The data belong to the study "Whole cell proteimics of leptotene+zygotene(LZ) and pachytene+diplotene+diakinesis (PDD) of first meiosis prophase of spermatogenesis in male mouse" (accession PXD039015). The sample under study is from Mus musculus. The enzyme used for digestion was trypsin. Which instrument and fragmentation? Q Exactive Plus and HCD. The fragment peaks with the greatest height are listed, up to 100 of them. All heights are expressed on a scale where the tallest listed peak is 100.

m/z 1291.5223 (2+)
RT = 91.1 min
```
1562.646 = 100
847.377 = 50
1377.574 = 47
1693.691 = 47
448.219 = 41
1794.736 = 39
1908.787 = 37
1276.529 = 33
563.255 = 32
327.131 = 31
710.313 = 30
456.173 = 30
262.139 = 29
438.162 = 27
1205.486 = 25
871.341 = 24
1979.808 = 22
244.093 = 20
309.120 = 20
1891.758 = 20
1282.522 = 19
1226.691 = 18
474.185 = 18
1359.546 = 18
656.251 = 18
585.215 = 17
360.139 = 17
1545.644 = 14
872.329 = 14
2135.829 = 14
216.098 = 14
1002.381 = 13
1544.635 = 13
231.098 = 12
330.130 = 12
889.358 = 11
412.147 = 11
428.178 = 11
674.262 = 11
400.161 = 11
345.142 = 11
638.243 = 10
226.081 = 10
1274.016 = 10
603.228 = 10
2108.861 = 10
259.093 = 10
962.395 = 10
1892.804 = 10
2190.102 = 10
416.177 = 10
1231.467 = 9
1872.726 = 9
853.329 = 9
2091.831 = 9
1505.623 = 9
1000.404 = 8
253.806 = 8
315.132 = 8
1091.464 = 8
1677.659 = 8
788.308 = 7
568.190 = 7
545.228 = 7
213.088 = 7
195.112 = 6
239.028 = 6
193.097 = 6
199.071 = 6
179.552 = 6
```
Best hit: ENTEEANTMGQTANEDHFDWDK (prob. 0.99)
Mods: none; Theoretical neutral mass: 2581.0299 Da; Error: +0.0 ppm; Backbone bonds with an ion: 19 of 21; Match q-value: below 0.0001; Source protein: Scm polycomb group protein like 2 (Scml2, B1AVB2); Measured neutral mass: 2581.030 Da; Residues the ladder does not order: E1-N2, D21-K22
Fragment assignments: y(2) = 262.139, y(3) = 448.219, y(4) = 563.255, y(5) = 710.313, y(6) = 847.377, y(7) = 962.395, y(8) = 1091.464, y(10) = 1276.529, y(12) = 1505.623, y(13) = 1562.646, y(14) = 1693.691, y(15) = 1794.736, y(16) = 1908.787, y(17) = 1979.808, y(18) = 2108.861, b(2) = 244.093, b(3) = 345.142, b(4) = 474.185, b(5) = 603.228, b(6) = 674.262, b(7) = 788.308, b(8) = 889.358, b(11) = 1205.486, b(13) = 1377.574, b(17) = 1872.726, y(4)-H2O = 545.228, y(13)-H2O = 1544.635, y(13)-NH3 = 1545.644, y(16)-NH3 = 1891.758, y(18)-NH3 = 2091.831, b(2)-H2O = 226.081, b(3)-H2O = 327.131, b(4)-H2O = 456.173, b(5)-H2O = 585.215, b(6)-H2O = 656.251, b(8)-H2O = 871.341, b(8)-NH3 = 872.329, b(9)-H2O = 1002.381, b(13)-H2O = 1359.546, a(2) = 216.098, prec-H2O++ = 1282.522, int(TE-H2O) = 213.088, int(TE) = 231.098, int(EE) = 259.093, int(EAN) = 315.132, int(EEA) = 330.130, int(TEE) = 360.139, int(DHF) = 400.161, int(EANT) = 416.177